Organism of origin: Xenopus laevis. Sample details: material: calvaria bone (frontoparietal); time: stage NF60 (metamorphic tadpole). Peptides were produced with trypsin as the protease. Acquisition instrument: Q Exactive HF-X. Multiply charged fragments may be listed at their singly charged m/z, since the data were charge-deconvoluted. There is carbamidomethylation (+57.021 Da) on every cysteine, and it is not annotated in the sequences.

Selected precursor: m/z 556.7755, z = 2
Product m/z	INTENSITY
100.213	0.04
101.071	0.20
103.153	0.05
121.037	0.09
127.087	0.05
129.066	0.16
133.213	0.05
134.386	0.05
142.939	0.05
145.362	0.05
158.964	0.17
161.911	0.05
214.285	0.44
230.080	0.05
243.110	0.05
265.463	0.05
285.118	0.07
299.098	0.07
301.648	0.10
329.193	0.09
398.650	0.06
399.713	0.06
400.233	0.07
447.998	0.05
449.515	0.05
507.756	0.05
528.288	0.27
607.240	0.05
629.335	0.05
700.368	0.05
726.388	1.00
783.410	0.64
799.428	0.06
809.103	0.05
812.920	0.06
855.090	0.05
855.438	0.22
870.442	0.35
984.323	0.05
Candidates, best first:
* AGNSGPTGAAGPR 0.99
Modified residues: none
Chemical formula: C44H73N17O17
Backbone bonds with an ion: 8 of 12
Protein: Collagen type I alpha 2 L homeolog isoform X1 (col1a2.L, A0A1L8FVR5)
Protein positions: 265-277
Precursor neutral mass: 1111.536 Da
Order not shown by the fragments: A1-G2, G8-A9, G11-R13
Assigned peaks:
329.193,y(3)
400.233,y(4)
528.288,y(6)
629.335,y(7)
726.388,y(8)
783.410,y(9)
870.442,y(10)
129.066,b(2)
243.110,b(3)
101.071,a(2)